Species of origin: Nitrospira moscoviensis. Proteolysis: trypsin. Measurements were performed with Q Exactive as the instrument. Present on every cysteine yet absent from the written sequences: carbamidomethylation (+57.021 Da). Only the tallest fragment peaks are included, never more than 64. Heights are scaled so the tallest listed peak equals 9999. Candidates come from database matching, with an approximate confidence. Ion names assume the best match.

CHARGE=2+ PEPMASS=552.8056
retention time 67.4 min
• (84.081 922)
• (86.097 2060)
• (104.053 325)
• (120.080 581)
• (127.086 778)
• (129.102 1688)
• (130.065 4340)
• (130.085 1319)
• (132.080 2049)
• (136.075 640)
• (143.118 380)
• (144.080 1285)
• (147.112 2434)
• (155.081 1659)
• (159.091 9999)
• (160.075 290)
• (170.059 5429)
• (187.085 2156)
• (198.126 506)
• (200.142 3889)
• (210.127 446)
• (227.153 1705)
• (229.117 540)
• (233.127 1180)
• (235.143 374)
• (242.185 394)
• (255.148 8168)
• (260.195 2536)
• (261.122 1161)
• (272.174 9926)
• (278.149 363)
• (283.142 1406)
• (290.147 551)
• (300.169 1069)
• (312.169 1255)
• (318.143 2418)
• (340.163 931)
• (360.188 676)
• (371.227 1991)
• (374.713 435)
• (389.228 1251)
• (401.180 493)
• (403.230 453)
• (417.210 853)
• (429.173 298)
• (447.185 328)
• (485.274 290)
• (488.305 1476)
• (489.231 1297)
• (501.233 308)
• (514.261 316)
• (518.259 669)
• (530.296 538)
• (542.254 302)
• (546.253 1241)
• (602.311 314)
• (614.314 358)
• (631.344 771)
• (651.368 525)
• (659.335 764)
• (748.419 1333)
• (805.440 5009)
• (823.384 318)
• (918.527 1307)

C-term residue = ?
Lysine, i.e. K.

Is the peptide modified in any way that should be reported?
Negative.

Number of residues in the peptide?
9 residues.

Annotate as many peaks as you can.
y1: 147.112
y2: 260.195
y4: 488.305
y5: 651.368
y6: 748.419
y6 2+: 374.713
y7: 805.440
y8: 918.527
b2: 300.169
y1-H2O: 129.102
y1-NH3: 130.085
y2-H2O: 242.185
y3-H2O: 371.227
a2: 272.174
int. GP-CO: 127.086
int. GP: 155.081
int. VE: 229.117
int. PY-CO: 233.127
int. PY: 261.122
int. GPY: 318.143
int. PYV: 360.188
int. GPYV: 417.210
int. PYVE: 489.231
int. PYVEL: 602.311
imm K-NH3: 84.081
imm L/I: 86.097
imm Y: 136.075
imm W: 159.091

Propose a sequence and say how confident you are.
WLGPYVELK, confident